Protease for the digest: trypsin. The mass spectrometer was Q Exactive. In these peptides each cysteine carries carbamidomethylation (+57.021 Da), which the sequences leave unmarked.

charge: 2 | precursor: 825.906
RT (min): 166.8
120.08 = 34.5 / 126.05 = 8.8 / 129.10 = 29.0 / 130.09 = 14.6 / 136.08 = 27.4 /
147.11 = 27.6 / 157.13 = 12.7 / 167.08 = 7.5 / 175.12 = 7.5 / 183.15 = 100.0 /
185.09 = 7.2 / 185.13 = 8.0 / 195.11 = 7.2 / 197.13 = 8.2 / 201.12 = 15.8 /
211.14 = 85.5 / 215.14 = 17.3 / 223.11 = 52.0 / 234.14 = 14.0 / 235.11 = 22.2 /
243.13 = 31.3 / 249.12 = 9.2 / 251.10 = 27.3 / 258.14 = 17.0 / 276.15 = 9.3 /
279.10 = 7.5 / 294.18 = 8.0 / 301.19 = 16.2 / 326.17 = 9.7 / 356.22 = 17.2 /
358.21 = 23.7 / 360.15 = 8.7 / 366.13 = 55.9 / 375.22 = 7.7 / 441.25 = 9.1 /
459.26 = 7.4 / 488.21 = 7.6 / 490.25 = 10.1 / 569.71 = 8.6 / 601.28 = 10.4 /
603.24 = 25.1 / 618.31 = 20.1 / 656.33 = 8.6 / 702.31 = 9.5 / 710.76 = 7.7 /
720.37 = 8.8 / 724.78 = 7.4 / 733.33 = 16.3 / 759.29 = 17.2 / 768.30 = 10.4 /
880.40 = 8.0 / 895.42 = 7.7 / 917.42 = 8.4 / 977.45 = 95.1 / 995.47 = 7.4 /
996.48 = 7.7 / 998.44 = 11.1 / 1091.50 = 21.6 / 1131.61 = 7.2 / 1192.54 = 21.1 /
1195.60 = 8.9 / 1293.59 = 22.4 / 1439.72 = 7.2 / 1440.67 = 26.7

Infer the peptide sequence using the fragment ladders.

With m/z 825.906 and charge 2+, the precursor has a neutral mass of 1649.797 Da.

y ladder from the C-terminus, baseline water + proton = 19.018:
y1 147.11: +128.09 = K
y2 276.15: +129.04 = E
y3 375.22: +99.07 = V
y4 490.25: +115.03 = D
y5 618.31: +128.06 = Q
y6 733.33: +115.02 = D
y7 880.40: +147.07 = F
y8 977.45: +97.05 = P
y9 1091.50: +114.05 = N
y10 1192.54: +101.04 = T
y11 1293.59: +101.05 = T
y12 1440.67: +147.08 = F
Remaining mass between the last y ion and MH+: 210.13 = a gap (could be L/I + P, in either order)

From a start of one proton (1.007), the b ions read from the N-terminal end:
b2 211.14: +210.13 = a gap (could be L/I + P, in either order)
b3 358.21: +147.07 = F
b4 459.26: +101.05 = T

What the steps support is {210.13}FTTNPFDQDVEK; they leave the rest open.

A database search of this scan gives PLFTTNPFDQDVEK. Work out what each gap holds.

PL weighs 210.137, for the gap of 210.13.
The peptide's calculated mass is 1649.794 Da.

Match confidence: 99%
Assigned peaks:
120.08 → Imm-F
129.10 → y1-H2O
130.09 → y1-NH3
147.11 → y1
183.15 → a2
211.14 → b2
249.12 → FT internal
258.14 → y2-H2O
276.15 → y2
358.21 → b3
360.15 → PFD internal
375.22 → y3
441.25 → b4-H2O
459.26 → b4
488.21 → PFDQ internal
490.25 → y4
601.28 → y5-NH3
603.24 → PFDQD internal
618.31 → y5
656.33 → b6-H2O
702.31 → PFDQDV internal
733.33 → y6
880.40 → y7
977.45 → y8
1091.50 → y9
1192.54 → y10
1293.59 → y11
1440.67 → y12